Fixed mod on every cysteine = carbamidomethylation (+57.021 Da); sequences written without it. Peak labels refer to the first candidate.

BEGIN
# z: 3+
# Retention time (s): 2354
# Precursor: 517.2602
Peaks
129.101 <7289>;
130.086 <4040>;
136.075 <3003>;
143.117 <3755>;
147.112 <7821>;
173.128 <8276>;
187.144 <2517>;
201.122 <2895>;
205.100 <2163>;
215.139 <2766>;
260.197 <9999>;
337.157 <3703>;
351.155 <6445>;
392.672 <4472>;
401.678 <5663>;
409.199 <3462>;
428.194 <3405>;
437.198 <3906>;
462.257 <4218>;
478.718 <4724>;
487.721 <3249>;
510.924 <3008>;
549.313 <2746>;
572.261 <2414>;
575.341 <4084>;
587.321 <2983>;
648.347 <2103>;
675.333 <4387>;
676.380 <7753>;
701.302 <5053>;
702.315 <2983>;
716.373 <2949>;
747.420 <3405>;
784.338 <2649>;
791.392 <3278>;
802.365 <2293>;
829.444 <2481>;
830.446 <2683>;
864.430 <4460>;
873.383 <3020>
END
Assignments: [(147.112, "y1"), (260.197, "y2"), (462.257, "y4"), (575.341, "y5"), (676.380, "y6"), (747.420, "y7"), (409.199, "b3"), (205.100, "b3(2+)"), (572.261, "b4"), (701.302, "b5"), (351.155, "b5(2+)"), (401.678, "b6(2+)"), (873.383, "b7"), (437.198, "b7(2+)"), (487.721, "b8(2+)"), (129.101, "y1-H2O"), (130.086, "y1-NH3"), (784.338, "b6-H2O"), (392.672, "b6-H2O(2+)"), (428.194, "b7-H2O(2+)"), (478.718, "b8-H2O(2+)"), (510.924, "precursor-H2O(3+)"), (173.128, "internal LS-CO"), (187.144, "internal TL-CO"), (201.122, "internal LS"), (215.139, "internal TL"), (136.075, "imm. Y")]
Rank 1: HRDYETATLSDIK isolated at M+1
P(correct): 90%
Mods: none
Chemical formula: C66H105N19O24
Calculated mass: 1547.7580 Da
Explained intensity: 75%
Backbone bonds with an ion: 9 of 12

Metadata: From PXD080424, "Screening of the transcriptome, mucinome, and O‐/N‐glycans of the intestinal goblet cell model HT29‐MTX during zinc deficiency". The sample analysed here came from Homo sapiens. The peptides come from proteins digested with trypsin. Instrument: Orbitrap Eclipse, HCD.